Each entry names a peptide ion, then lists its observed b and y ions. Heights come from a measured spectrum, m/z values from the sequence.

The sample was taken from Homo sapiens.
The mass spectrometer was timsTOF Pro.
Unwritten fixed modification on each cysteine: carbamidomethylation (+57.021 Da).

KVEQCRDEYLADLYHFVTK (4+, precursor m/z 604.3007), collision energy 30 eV
248.160	9	y2
347.229	100	y3
357.213	5	b3
397.713	67	y6^2
454.255	72	y7^2
485.272	55	b4
494.297	71	y4
523.240	44	b8^2
547.287	71	y9^2
603.830	58	y10^2
604.772	76	b9^2
631.356	67	y5
661.314	77	b10^2
685.361	65	y11^2
696.832	13	b11^2
754.346	69	b12^2
794.420	85	y6
801.404	35	b6
810.888	52	b13^2
892.420	57	b14^2
907.504	52	y7
916.431	24	b7
965.462	28	y15^2
1022.531	20	y8
1045.473	5	b8
1093.568	30	y9
1206.652	50	y10
1507.685	28	b12

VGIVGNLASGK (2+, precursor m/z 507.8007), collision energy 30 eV
291.166	59	y3
362.203	50	y4
369.250	100	b4
475.287	35	y5
589.330	56	y6
646.352	62	y7
724.435	34	b8
745.420	67	y8
915.526	6	y10

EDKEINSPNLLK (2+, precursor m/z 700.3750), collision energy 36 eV
245.077	77	b2
260.197	83	y2
502.214	74	b4
584.377	64	y5
615.298	72	b5
671.409	60	y6
785.452	8	y7
816.373	70	b7
898.536	59	y8
1027.469	47	b9
1027.578	51	y9
1140.553	100	b10

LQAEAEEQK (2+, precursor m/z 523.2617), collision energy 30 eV
242.150	35	b2
275.171	43	y2
313.187	51	b3
404.214	87	y3
533.257	68	y4
604.294	70	y5
733.336	39	y6
804.373	100	y7
932.432	31	y8

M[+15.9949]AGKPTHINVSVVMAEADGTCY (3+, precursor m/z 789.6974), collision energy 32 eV
342.112	29	y2
426.723	39	b8^2
443.159	39	y3
483.745	60	b9^2
500.181	46	y4
533.279	57	b10^2
576.795	44	b11^2
615.208	38	y5
626.329	67	b12^2
675.864	100	b13^2
686.245	45	y6
739.356	26	b7
741.384	65	b14^2
776.902	44	b15^2
815.288	31	y7
841.424	61	b16^2
876.942	64	b17^2
886.325	20	y8
934.456	61	b18^2
962.966	36	b19^2
966.483	27	b9
1013.490	16	b20^2
1017.365	49	y9
1116.434	13	y10
1152.583	16	b11
1251.651	10	b12

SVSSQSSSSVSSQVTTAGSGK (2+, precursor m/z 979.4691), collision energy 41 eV
274.140	49	b3
419.225	76	y5
520.273	33	y6
576.262	53	b6
621.320	41	y7
663.294	60	b7
720.389	35	y8
750.326	59	b8
837.358	21	b9
935.479	47	y10
936.427	32	b10
1022.511	100	y11
1023.459	61	b11
1110.491	19	b12
1208.612	69	y13
1295.644	41	y14
1382.676	32	y15

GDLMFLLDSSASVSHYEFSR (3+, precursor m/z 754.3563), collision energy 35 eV
286.140	29	b3
512.746	76	y8^2
556.262	93	y9^2
564.249	59	b5
677.333	46	b6
678.813	58	y12^2
701.325	100	y5
736.326	65	y13^2
780.872	38	b15^2
792.868	59	y14^2
838.384	62	y6
849.410	67	y15^2
905.444	81	b8
922.944	98	y16^2
925.416	83	y7
988.465	8	y17^2
1111.517	48	y9
1471.645	27	y13

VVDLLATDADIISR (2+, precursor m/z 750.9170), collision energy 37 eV
314.171	57	b3
427.255	100	b4
488.319	41	y4
540.339	83	b5
603.346	41	y5
611.376	89	b6
674.383	69	y6
712.424	61	b7
789.410	41	y7
827.451	75	b8
890.458	91	y8
961.495	72	y9
1074.579	60	y10